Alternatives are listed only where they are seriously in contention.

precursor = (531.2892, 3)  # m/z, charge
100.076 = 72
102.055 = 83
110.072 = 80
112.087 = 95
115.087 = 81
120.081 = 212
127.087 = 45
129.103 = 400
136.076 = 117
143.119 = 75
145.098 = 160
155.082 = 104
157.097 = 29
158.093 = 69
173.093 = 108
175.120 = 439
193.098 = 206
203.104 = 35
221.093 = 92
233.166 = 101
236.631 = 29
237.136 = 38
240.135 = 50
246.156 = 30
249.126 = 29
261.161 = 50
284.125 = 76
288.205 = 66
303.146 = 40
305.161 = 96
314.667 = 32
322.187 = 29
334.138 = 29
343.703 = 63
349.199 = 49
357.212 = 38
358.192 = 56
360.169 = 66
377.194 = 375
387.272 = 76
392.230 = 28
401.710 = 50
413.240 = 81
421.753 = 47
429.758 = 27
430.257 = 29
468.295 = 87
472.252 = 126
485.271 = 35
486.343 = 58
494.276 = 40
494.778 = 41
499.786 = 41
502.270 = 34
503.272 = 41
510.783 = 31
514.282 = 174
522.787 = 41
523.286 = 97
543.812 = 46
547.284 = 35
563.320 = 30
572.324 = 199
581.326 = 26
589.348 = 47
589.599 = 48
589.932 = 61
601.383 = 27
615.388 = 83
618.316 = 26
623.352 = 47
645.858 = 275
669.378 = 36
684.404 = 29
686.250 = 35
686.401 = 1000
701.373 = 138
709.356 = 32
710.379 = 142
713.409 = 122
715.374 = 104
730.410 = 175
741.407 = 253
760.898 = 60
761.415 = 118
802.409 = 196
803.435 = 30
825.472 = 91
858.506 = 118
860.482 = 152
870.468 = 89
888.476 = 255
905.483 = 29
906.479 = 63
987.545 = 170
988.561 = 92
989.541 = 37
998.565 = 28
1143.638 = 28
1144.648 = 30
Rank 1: ATEFGVEKDEVLVR
Est. probability: 90%
Modified residues: none; Explained intensity: 34%; Neutral mass: 1590.846 Da; Residues the ladder does not order: L12-V13
Peak annotations: {"immonium E": 102.06, "immonium R-NH3": 112.09, "immonium F": 120.08, "a2": 145.10, "b2-H2O": 155.08, "y1-NH3": 158.09, "b2": 173.09, "y1": 175.12, "b3-H2O": 284.13, "internal EFG": 334.14, "internal VEK": 357.21, "y3": 387.27, "y7++": 429.76, "y7++ isotope": 430.26, "y8-H2O++": 485.27, "y4": 486.34, "y8++": 494.28, "y8++ isotope": 494.78, "y9++": 543.81, "y10-H2O++": 563.32, "y10++": 572.32, "y5": 615.39, "y11++": 645.86, "y12-H2O++": 701.37, "b13++": 709.36, "y12++": 710.38, "y6": 730.41, "y13++": 760.90, "y7": 858.51, "y8": 987.55, "y10": 1143.64, "y10 isotope": 1144.65}

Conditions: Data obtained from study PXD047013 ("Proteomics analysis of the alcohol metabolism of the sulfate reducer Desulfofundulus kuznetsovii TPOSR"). Species sampled: Desulfofundulus sp. TPOSR. The study asks which enzymes a newly isolated thermophilic sulfate reducer uses to oxidise methanol, since its methyl transferase operon is incomplete. Cells were grown with sulfate and methanol, ethanol or lactate as electron donor, in medium with or without cobalt and vitamin B12, and whole-cell proteomes were compared by label-free quantification. Conditions of this sample: strain: TPOSR (DSM 110707); genome: GCF_011393055.1; material: cells; treatment: lactate (20 mM) as electron donor; time: mid-exponential phase. The peptides come from proteins digested with trypsin. Fragmentation by HCD; spectra measured on Orbitrap Exploris 480.